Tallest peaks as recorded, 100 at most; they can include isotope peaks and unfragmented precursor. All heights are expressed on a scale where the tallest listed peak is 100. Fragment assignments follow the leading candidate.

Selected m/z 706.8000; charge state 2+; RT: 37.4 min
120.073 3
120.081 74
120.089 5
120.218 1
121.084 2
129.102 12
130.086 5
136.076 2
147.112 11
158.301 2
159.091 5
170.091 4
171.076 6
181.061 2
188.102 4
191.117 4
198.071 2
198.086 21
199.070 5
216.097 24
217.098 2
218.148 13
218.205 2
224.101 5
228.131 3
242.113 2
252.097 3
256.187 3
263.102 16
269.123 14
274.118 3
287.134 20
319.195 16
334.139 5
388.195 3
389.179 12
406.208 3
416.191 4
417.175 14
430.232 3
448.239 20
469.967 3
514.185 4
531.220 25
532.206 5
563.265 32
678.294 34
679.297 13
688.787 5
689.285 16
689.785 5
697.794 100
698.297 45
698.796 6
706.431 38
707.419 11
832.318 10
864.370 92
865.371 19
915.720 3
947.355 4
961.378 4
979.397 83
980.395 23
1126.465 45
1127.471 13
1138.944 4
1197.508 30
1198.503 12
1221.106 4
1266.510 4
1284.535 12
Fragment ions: 147.11 y1+; 218.15 y2+; 319.20 y3+; 448.24 y4+; 563.27 y5+; 678.29 y6+; 864.37 y7+; 979.40 y8+; 1126.47 y9+; 1197.51 y10+; 1284.54 y11+; 216.10 b2+; 287.13 b3+; 129.10 y1-H2O+; 130.09 y1-NH3+; 430.23 y4-H2O+; 961.38 y8-H2O+; 198.09 b2-H2O+; 199.07 b2-NH3+; 269.12 b3-H2O+; 416.19 b4-H2O+; 417.18 b4-NH3+; 531.22 b5-H2O+; 532.21 b5-NH3+; 832.32 b7-H2O+; 947.36 b8-H2O+; 188.10 a2+; 697.79 precursor-H2O++; 263.10 internal FD; 334.14 internal AFD; 120.08 Imm-F; 159.09 Imm-W; 121.08 Imm-F iso1; 217.10 b2+ iso1; 679.30 y6+ iso1; 698.30 precursor-H2O++ iso1; 698.80 precursor-H2O++ iso2; 865.37 y7+ iso1; 980.40 y8+ iso1; 1127.47 y9+ iso1; 1198.50 y10+ iso1
Ranking:
#1 QSAFDWDDETAK (very strong)
Chemical formula: C61H85N15O24
Calculated mass: 1411.5892 Da
Precursor error: -2.6 ppm
Explained intensity: 84%
Backbone bonds with an ion: 11 of 11
Precursor neutral mass: 1411.585 Da

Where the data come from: Sample organism: Homo sapiens. Fragmentation was carried out by HCD.